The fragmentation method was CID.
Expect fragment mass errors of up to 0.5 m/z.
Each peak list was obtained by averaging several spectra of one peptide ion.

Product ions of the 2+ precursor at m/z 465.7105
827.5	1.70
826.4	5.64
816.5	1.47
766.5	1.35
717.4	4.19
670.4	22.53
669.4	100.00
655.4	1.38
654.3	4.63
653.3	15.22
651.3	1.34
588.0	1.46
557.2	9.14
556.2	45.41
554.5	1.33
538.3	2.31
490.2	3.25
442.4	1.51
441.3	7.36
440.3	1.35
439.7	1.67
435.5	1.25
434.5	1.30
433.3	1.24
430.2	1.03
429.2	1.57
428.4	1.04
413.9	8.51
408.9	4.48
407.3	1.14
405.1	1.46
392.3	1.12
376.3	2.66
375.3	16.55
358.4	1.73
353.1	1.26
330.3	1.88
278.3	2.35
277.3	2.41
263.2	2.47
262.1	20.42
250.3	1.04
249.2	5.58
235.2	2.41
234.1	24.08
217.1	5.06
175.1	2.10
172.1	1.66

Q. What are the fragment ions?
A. 175.1 (y(1)) | 234.1 (a(2)) | 262.1 (b(2)) | 375.3 (b(3)) | 376.3 (b(3) isotope) | 408.9 (y(6)++) | 441.3 (y(3)) | 442.4 (y(3) isotope) | 490.2 (b(4)) | 538.3 (y(4)-H2O) | 556.2 (y(4)) | 557.2 (y(4) isotope) | 653.3 (b(5)) | 654.3 (b(5) isotope) | 669.4 (y(5)) | 670.4 (y(5) isotope)

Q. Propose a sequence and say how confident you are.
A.
  NFLDYCR, probability 99%

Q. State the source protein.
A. Peptidyl-prolyl cis-trans isomerase B (ppiB, P23869), residues 26 to 32.

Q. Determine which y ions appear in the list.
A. y1, y3, y4, y5 and y6.

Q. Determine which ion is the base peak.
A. That's y(5) at m/z 669.4, in other words the last 5 residues (LDYCR), charge 1+.